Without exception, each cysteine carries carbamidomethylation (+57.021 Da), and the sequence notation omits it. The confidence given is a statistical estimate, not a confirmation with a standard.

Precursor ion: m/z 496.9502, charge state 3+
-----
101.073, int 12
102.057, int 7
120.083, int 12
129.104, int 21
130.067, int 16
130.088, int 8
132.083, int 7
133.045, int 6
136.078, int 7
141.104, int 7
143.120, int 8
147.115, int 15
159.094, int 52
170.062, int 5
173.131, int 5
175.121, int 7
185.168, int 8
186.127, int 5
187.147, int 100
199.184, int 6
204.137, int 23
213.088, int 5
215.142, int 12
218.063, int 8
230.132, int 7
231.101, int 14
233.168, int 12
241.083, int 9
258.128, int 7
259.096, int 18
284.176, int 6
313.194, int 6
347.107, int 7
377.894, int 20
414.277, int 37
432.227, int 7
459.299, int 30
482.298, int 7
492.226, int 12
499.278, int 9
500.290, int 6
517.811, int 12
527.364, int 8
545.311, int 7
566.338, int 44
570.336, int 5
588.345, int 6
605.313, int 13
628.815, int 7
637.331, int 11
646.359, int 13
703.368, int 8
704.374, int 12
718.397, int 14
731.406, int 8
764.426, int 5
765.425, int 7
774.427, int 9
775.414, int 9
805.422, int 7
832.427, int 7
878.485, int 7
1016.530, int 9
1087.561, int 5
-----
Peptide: EEVPAGEHIIPIGK [fairly confident]
Chemical formula: C67H109N17O21; Calculated monoisotopic mass: 1487.7984 Da; Matched intensity: 33%; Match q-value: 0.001; Organism: Brochothrix thermosphacta; Precursor neutral mass: 1487.829 Da; Order not shown by the fragments: A5-I9, P11-I12
Explained peaks: 147.115: y1, 204.137: y2, 414.277: y4, 527.364: y5, 517.811: y10^2+, 566.338: y11^2+, 377.894: y11^3+, 259.096: b2, 129.104: y1-H2O, 130.088: y1-NH3, 186.127: y2-H2O, 241.083: b2-H2O, 102.057: a1, 231.101: a2, 492.226: int. PAGEH, 605.313: int. PAGEHI

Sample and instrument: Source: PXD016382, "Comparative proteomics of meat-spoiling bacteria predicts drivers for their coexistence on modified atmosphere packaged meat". The sample: material: bacterial cells; medium: meat simulation medium; time: exponential growth phase. The digestion used trypsin. Fragmentation was carried out by HCD, with Q Exactive HF-X as the instrument.